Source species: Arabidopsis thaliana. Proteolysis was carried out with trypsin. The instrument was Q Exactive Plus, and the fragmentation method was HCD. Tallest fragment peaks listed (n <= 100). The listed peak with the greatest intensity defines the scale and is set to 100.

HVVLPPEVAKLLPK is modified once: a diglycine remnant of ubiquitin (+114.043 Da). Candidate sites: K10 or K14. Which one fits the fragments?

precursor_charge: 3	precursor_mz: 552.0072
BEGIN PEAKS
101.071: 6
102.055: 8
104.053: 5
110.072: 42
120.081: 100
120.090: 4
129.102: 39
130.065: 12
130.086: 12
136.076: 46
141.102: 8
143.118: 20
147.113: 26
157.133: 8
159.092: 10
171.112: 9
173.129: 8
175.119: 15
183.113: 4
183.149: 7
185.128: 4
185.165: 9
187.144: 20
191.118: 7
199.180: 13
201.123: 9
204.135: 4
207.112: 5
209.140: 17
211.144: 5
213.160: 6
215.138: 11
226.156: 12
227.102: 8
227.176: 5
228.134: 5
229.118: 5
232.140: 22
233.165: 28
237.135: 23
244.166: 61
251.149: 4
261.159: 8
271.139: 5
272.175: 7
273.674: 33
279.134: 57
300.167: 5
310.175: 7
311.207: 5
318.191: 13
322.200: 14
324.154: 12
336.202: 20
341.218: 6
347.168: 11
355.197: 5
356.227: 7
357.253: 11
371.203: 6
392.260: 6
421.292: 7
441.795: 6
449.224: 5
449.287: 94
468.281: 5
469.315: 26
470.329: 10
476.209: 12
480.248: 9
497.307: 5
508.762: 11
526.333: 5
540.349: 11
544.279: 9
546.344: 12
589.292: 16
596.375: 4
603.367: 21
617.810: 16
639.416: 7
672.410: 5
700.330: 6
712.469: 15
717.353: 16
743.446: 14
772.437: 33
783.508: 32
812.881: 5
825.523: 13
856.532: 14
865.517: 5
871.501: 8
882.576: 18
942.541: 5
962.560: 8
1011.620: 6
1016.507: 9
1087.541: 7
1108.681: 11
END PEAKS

Evidence: y1 at 147.113, y2 at 244.166 and y3 at 357.253. Fits K10. Does not fit K14. The modification lies on K10, hence HVVLPPEVAK(+114.04)LLPK.

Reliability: 0.99
Fragment ions: 147.113: y1, 244.166: y2, 357.253: y3, 470.329: y4, 712.469: y5, 783.508: y6, 392.260: y6^2, 882.576: y7, 441.795: y7^2, 1011.620: y8, 1108.681: y9, 603.367: y10^2, 237.135: b2, 336.202: b3, 449.287: b4, 546.344: b5, 273.674: b5^2, 322.200: b6^2, 772.437: b7, 871.501: b8, 942.541: b9, 129.102: y1-H2O, 130.086: y1-NH3, 226.156: y2-H2O, 497.307: y8-H2O^2, 318.191: b3-H2O, 209.140: a2, 421.292: a4, 324.154: internal-PPE, 469.315: internal-K(+114.04)LL, 526.333: internal-VAK(+114.04)L, 540.349: internal-AK(+114.04)LL, 102.055: immonium E, 110.072: immonium H